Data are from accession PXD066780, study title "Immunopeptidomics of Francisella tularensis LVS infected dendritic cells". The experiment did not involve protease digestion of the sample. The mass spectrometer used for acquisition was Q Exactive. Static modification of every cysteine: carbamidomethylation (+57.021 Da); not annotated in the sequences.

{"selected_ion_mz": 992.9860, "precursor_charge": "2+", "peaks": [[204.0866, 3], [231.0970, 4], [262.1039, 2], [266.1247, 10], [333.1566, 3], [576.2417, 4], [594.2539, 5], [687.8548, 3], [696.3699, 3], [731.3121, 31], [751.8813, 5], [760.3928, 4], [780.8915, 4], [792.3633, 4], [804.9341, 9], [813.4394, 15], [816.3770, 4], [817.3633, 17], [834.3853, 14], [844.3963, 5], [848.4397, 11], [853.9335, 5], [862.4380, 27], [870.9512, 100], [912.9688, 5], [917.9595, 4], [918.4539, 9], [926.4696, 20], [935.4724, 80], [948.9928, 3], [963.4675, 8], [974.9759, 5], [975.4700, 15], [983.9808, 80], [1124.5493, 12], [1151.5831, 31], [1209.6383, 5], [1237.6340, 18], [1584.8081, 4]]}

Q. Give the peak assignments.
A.
* 262.1039 = y2
* 594.2539 = y5
* 731.3121 = y6
* 844.3963 = y7
* 1151.5831 = y10
* 1584.8081 = y13
* 870.9512 = y14(2+)
* 834.3853 = b6
* 696.3699 = b11(2+)
* 760.3928 = b12(2+)
* 862.4380 = b14(2+)
* 926.4696 = b15(2+)
* 576.2417 = y5-H2O
* 816.3770 = b6-H2O
* 817.3633 = b6-NH3
* 1124.5493 = b9-NH3
* 1237.6340 = b10-NH3
* 687.8548 = b11-NH3(2+)
* 751.8813 = b12-NH3(2+)
* 917.9595 = b15-NH3(2+)
* 983.9808 = precursor-H2O(2+)
* 266.1247 = internal HQ
* 333.1566 = internal QGF
* 918.4539 = b15-NH3(2+) iso1

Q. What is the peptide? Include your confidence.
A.
1) EDRRYNPPIIHQGFQD: 99%

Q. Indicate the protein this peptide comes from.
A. C-C motif chemokine 6 (Ccl6, P27784, Mus musculus), residues 30 to 45.

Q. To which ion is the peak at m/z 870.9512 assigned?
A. Assignment for m/z 870.9512: y14(2+), i.e. the last 14 residues (RRYNPPIIHQGFQD), charge 2+.

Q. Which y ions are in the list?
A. y2, y5, y6, y7, y10, y13 and y14.